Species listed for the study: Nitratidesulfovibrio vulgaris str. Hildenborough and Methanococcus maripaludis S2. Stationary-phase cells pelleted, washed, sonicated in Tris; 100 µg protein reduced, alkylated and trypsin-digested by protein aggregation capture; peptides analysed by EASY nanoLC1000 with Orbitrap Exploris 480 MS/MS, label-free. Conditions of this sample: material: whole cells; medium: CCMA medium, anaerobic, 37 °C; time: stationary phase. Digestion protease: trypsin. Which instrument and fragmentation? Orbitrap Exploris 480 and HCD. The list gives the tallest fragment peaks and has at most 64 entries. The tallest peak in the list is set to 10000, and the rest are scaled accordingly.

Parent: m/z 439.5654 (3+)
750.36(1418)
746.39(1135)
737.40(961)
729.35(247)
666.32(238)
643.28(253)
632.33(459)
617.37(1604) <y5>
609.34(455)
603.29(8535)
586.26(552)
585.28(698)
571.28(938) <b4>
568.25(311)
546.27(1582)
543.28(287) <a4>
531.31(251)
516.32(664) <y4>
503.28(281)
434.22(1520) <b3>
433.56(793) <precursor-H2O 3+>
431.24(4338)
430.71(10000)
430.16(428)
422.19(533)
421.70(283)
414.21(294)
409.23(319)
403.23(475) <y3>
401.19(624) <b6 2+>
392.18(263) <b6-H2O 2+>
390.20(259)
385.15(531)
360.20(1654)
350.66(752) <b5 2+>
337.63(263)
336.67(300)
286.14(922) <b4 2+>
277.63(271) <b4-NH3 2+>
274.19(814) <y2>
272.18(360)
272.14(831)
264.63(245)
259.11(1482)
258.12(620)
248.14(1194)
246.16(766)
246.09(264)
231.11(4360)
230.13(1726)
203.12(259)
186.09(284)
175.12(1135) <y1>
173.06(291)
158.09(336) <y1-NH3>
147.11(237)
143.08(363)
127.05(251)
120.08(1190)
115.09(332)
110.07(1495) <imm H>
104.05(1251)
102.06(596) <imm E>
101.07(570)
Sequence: RYNHETLEVR
Confidence: 0.99
PTMs: none
Molecular formula: C56H89N19O18
Mass error: +8.4 ppm
Cleavages seen: 7 of 9
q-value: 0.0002
Protein match: UvrABC system protein A (uvrA, Q72AK5)
Protein positions: 780-789
Organism: Nitratidesulfovibrio vulgaris
Observed mass: 1315.674 Da
Probable second peptide in the scan: QFGDANAR/2 at m/z 439.71, with y2 246.16, y3 360.20, y4 431.24, y5 546.27, y6 603.29, y7 750.36